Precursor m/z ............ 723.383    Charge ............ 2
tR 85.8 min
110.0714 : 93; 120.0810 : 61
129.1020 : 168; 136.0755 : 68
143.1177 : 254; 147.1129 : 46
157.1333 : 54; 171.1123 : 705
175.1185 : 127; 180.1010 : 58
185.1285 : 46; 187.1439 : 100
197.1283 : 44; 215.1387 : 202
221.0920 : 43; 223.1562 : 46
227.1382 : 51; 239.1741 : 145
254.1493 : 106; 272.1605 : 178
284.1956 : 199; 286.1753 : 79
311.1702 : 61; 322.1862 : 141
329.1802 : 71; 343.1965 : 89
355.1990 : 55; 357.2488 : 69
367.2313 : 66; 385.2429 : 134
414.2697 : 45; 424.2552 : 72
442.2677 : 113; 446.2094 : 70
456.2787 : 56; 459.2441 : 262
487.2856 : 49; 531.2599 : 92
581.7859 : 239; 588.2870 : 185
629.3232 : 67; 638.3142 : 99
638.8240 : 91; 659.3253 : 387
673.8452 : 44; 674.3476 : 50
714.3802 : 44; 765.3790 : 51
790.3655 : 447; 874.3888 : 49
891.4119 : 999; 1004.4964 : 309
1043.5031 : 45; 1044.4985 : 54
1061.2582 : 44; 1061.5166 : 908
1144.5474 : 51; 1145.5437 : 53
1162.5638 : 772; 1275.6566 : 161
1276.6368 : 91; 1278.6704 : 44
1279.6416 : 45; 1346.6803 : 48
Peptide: VALTGLTMAEHFR
Reliability: 99%
Theoretical neutral mass: 1444.7497 Da; Bonds covered: 12 of 12; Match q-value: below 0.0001; Source protein: ATP synthase subunit beta (atpD, A0ABM5M1Y4); Residues: 228-240; Organism: Bacillus atrophaeus; Measured neutral mass: 1444.751 Da; Residues the ladder does not order: none
Peaks accounted for: y1 +R at 175.1185 | y2 +F at 322.1862 | y3 +H at 459.2441 | y4 +E at 588.2870 | y5 +A at 659.3253 | y6 +M at 790.3655 | y7 +T at 891.4119 | y7²⁺ at 446.2094 | y8 +L at 1004.4964 | y9 +G at 1061.5166 | y9²⁺ at 531.2599 | y10 +T at 1162.5638 | y10²⁺ at 581.7859 | y11 +L at 1275.6566 | y12 +A at 1346.6803 | y12²⁺ at 673.8452 | b2 +VA at 171.1123 | b3 +L at 284.1956 | b4 +T at 385.2429 | b5 +G at 442.2677 | y7-NH3 at 874.3888 | y9-H2O at 1043.5031 | y9-NH3 at 1044.4985 | y10-H2O at 1144.5474 | y10-NH3 at 1145.5437 | y11-H2O²⁺ at 629.3232 | b4-H2O at 367.2313 | b5-H2O at 424.2552 | a2 at 143.1177 | a4 at 357.2488 | a5 at 414.2697 | precursor-H2O²⁺ at 714.3802 | int AL-CO at 157.1333 | int AL at 185.1285 | int LT-CO at 187.1439 | int LT-H2O at 197.1283 | int LT at 215.1387 | int LTG-H2O at 254.1493 | int LTG at 272.1605 | int ALT at 286.1753 | int ALTG at 343.1965 | imm. H at 110.0714 | imm. F at 120.0810 | y12²⁺ isotope at 674.3476

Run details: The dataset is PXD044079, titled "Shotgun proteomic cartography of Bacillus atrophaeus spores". Sample: Bacillus atrophaeus ATCC 9372. Conditions of this sample: strain: ATCC 9372; material: spores; extract: SDS-PAGE single band, trypsin digest. The proteins had been digested by trypsin. Acquisition instrument: Q Exactive HF.